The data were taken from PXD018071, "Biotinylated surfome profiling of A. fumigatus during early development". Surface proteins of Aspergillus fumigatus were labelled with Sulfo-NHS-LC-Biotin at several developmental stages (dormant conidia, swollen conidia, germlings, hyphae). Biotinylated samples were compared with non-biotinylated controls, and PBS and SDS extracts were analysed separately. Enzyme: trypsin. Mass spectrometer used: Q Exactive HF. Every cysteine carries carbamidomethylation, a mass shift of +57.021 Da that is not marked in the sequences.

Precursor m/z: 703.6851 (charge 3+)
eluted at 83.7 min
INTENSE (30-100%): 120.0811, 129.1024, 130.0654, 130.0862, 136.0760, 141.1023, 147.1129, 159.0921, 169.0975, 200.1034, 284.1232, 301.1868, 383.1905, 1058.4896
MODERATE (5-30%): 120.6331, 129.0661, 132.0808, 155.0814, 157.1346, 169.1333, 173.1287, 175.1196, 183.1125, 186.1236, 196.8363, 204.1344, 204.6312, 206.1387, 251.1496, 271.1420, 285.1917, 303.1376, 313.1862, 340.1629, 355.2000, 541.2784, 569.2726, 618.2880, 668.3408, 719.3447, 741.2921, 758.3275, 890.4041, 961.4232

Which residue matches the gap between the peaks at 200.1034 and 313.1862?
Between the peaks lies a gap of 113.0828, matching leucine or isoleucine (L/I), for which the residue mass is 113.0841.

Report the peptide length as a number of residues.
22 residues in total.

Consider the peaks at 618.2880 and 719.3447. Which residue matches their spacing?
The residue matching the gap of 101.0567 is threonine (T), residue mass 101.0477.

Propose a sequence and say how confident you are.
AGAIAPADVWVPAGNTGMEPGK
Confidence: confident
Alternative assignments: none

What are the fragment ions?
301.1868 y3, 159.0921 W immonium, 284.1232 int PAD, 1058.4896 y11, 129.1024 y1-H2O, 147.1129 y1, 200.1034 b3, 383.1905 int PADV, 130.0862 y1-NH3, 569.2726 int PADVW, 890.4041 y9, 340.1629 int PAGN, 618.2880 y6, 129.0661 b2, 313.1862 b4, 204.1344 y2, 719.3447 y7, 285.1917 a4, 186.1236 y2-H2O, 668.3408 int PADVWV

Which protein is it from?
60S acidic ribosomal protein P0 (KXV57_001095, A0A229XS48), residues 111 to 132.

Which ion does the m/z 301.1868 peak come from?
m/z 301.1868 is assigned as y3, that is, the last 3 residues (PGK), charge 1+.

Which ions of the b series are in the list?
b2, b3 and b4.